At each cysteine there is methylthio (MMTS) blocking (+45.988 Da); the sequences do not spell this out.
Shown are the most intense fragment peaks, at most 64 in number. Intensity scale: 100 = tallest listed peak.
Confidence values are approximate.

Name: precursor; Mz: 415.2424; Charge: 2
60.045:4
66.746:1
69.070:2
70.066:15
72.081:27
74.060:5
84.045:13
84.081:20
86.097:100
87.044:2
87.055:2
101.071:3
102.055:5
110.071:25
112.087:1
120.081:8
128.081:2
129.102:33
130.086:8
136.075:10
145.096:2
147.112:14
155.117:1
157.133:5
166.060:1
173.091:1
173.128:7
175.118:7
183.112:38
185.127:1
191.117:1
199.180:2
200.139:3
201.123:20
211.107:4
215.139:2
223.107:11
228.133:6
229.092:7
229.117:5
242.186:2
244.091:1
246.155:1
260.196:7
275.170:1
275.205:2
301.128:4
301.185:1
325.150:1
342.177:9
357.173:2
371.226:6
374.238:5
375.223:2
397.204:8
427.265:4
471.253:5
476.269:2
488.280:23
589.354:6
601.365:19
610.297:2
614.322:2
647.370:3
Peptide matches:
1. EVLNNIK: 0.98
Mods: none | Mass error: -0.3 ppm | Cleavages seen: 5 of 6 | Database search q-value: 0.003 | Protein: Oligomycin resistance ATP-dependent permease YOR1 (YOR1, P53049) | Location: 393-399 | Organism: Saccharomyces cerevisiae | Order not fixed by the main ion series: E1-V2
Annotation:
- 86.097: immonium L/I
- 129.102: y1-H2O
- 72.081: immonium V
- 488.280: y4
- 84.081: immonium K-NH3
- 201.123: a2
- 601.365: y5
- 147.112: y1
- 84.045: immonium E-H2O
- 342.177: int(LNN)
- 130.086: y1-NH3
- 229.092: int(NN)
- 260.196: y2
- 228.133: int(LN)
- 102.055: a1
- 229.117: b2
- 471.253: y4-NH3
- 374.238: y3
- 211.107: b2-H2O
- 200.139: int(LN-CO)
- 242.186: y2-H2O
- 87.055: immonium N
- 301.185: y5++

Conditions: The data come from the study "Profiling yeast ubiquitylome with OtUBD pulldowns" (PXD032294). Source organism: Saccharomyces cerevisiae. Sample details: material: whole cell lysate, affinity pulldown eluate; medium: YPD; time: mid-exponential phase. Enzymatic digestion was performed using trypsin. The instrument used was Q Exactive.